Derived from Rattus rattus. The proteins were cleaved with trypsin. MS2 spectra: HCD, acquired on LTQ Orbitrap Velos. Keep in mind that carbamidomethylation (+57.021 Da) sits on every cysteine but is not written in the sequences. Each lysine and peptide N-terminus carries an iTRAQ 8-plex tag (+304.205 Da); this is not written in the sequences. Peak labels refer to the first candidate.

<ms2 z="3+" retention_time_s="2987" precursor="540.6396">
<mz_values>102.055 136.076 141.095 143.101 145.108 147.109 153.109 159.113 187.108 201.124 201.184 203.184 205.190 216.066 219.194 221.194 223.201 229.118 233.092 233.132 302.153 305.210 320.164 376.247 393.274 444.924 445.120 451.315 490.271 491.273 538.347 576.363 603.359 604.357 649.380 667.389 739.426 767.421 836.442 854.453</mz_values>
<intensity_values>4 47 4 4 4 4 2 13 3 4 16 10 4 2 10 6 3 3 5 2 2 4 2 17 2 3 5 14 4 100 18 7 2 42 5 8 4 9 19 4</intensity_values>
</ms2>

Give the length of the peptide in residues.
9 residues long.

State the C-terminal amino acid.
Residue: lysine (K).

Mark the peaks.
102.055	imm(E)
136.076	imm(Y)
159.113	int. SV-CO
187.108	int. SV
201.124	int. DL-CO
229.118	int. DL
305.210	intact tag
376.247	b1
451.315	y1
491.273	b2
538.347	y2
576.363	a3
604.357	b3
649.380	y3-H2O
667.389	y3
739.426	a4
767.421	b4
836.442	b5-H2O
854.453	b5

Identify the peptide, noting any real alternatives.
1) ADLYSVESK (prob. 99%)